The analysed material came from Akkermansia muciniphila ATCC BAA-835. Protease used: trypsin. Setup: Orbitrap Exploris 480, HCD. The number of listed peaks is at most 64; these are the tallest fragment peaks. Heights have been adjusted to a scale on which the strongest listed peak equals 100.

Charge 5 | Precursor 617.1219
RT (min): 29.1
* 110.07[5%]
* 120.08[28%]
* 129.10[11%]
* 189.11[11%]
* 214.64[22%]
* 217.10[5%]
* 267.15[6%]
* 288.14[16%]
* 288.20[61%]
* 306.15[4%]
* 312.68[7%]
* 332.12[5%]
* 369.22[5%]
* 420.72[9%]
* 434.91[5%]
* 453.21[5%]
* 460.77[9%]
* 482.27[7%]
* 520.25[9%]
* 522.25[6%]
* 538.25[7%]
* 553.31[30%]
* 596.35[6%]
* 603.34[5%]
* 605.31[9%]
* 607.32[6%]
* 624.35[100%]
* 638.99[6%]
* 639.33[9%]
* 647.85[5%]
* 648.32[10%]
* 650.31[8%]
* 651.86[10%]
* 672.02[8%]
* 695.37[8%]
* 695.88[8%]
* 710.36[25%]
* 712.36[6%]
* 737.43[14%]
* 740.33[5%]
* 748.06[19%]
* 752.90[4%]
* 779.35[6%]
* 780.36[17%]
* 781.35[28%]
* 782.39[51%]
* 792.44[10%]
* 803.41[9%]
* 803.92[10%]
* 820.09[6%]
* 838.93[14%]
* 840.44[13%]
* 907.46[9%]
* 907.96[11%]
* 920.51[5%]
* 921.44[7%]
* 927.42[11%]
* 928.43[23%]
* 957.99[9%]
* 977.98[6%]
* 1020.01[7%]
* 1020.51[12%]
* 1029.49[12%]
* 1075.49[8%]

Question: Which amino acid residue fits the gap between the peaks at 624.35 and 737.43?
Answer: The interval measures 113.08 and matches leucine or isoleucine (L/I), residue mass 113.08.

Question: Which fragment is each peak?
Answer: [(288.20, "y2"), (607.32, "y5"), (792.44, "y7"), (460.77, "y8(2+)"), (603.34, "y11(2+)"), (651.86, "y12(2+)"), (434.91, "y12(3+)"), (695.37, "y13(2+)"), (752.90, "y14(2+)"), (803.41, "y15(2+)"), (838.93, "y16(2+)"), (907.46, "y17(2+)"), (605.31, "y17(3+)"), (957.99, "y18(2+)"), (638.99, "y18(3+)"), (672.02, "y19(3+)"), (710.36, "y20(3+)"), (748.06, "y21(3+)"), (782.39, "y22(3+)"), (820.09, "y23(3+)"), (482.27, "b4"), (553.31, "b5"), (624.35, "b6"), (312.68, "b6(2+)"), (737.43, "b7"), (369.22, "b7(2+)"), (840.44, "b8"), (420.72, "b8(2+)"), (596.35, "a6"), (189.11, "internal IC-CO"), (217.10, "internal IC"), (288.14, "internal AIC"), (110.07, "Imm-H"), (120.08, "Imm-F"), (639.33, "y18(3+) M+1"), (695.88, "y13(2+) M+1"), (803.92, "y15(2+) M+1"), (907.96, "y17(2+) M+1")]

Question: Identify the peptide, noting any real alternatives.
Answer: LRPDAAICIDVTHATDSPGLDKGKFGDIR, probability 99%
Apparently also in the isolation window: GTFFMQGCNVK, charge 2, m/z 616.28; its peaks: b3 306.15, b4 453.21, y5 520.25, y6 648.32, y7 779.35